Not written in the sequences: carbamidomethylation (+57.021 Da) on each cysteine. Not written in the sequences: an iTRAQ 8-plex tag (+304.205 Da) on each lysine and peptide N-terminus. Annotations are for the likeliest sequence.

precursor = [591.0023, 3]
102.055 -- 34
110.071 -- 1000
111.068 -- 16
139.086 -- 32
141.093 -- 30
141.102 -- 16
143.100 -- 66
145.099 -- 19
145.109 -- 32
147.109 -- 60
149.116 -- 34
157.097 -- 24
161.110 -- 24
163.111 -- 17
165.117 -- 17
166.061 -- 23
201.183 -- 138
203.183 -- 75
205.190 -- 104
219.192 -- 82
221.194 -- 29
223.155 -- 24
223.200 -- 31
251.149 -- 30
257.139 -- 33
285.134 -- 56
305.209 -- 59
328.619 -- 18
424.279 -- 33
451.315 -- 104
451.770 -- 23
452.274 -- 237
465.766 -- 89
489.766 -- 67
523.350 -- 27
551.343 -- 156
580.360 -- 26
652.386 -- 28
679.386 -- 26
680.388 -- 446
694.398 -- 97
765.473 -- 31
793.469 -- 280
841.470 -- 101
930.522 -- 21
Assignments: 451.315 = y1 +K | 580.360 = y2 +E | 694.398 = y3 +N | 841.470 = y4 +F | 489.766 = y5^2 +H | 452.274 = b1 +F | 551.343 = b2 +V | 680.388 = b3 +E | 793.469 = b4 +I | 930.522 = b5 +H | 465.766 = b5^2 | 424.279 = a1 | 523.350 = a2 | 652.386 = a3 | 765.473 = a4 | 223.155 = int. IH-CO | 251.149 = int. IH | 257.139 = int. HF-CO | 285.134 = int. HF | 102.055 = E immonium | 110.071 = H immonium | 305.209 = cleaved tag
Match: FVEIHFNEK (confidence 99%)
Modifications: only the fixed ones; Elemental formula: C69[13C]14H127N19[15N]2O21; Precursor error: -4.2 ppm; Matched intensity: 76%; Bonds covered: 8 of 8; Stretches of unproven order: none

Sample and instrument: The sample was digested using trypsin. For these measurements the instrument was Q Exactive.